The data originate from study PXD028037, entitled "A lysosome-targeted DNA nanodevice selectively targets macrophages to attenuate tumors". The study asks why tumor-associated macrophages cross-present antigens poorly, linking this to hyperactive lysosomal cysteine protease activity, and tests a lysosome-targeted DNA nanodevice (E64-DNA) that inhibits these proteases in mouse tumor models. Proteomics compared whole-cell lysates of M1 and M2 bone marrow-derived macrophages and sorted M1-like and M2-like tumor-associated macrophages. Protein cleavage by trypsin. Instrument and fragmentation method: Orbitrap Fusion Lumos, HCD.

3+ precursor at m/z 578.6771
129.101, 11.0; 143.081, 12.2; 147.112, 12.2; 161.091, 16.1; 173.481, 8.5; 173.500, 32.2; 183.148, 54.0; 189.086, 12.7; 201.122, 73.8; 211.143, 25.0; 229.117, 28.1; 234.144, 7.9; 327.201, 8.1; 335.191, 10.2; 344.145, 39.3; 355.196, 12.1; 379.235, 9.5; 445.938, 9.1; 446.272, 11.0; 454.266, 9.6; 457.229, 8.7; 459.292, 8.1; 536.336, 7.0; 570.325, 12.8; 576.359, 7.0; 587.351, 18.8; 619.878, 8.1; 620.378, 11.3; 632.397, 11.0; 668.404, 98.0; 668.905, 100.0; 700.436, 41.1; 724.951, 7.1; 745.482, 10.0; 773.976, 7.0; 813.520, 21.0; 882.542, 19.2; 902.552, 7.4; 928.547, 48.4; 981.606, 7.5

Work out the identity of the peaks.
147.112 y1+ +K, 234.144 y2+ +S, 335.191 y3+ +T, 632.397 y6+ +VVV, 745.482 y7+ +L, 882.542 y8+ +H, 981.606 y9+ +V, 576.359 y11++ +GL, 619.878 y12++ +S, 668.404 y13++ +P, 724.951 y14++ +L, 189.086 b2+ +ST, 129.101 y1-H2O+, 161.091 a2+, 355.196 internal LPSG, 454.266 internal PSGLV, 620.378 y12++ iso1, 668.905 y13++ iso1

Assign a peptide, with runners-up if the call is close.
STPLPSGLVHLVVVTSK
Assignment confidence: confident
Not ruled out: n/a

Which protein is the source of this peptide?
Uncharacterized protein KIAA2013 (Kiaa2013, Q91X21), residues 251 to 267.

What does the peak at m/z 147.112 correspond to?
Ion y1+ is the peak at m/z 147.112: the last residue (K), charge 1+.